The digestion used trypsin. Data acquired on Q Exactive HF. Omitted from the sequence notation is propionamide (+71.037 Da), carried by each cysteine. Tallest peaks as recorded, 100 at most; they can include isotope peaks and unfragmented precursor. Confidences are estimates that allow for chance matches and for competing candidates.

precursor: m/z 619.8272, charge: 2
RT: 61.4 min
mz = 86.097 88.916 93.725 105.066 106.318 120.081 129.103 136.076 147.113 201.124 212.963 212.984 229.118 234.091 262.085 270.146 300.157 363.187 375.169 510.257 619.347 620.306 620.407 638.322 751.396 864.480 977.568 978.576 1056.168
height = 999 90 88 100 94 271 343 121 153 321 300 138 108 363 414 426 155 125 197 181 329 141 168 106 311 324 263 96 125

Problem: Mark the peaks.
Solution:
| m/z | ion |
|---|---|
| 86.097 | L/I immonium |
| 120.081 | F immonium |
| 129.103 | y(1)-H2O |
| 147.113 | y(1) |
| 234.091 | a(2) |
| 262.085 | b(2) |
| 363.187 | y(3) |
| 375.169 | b(3) |
| 510.257 | y(4) |
| 638.322 | y(5) |
| 751.396 | y(6) |
| 864.480 | y(7) |
| 977.568 | y(8) |
| 978.576 | y(8) M+1 |

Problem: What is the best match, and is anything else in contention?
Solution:
#1 SCLLLQFTDK, probability 99%

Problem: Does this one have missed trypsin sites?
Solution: None present.

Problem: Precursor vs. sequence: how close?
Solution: Calculated m/z 619.8261 implies an error of +1.8 ppm.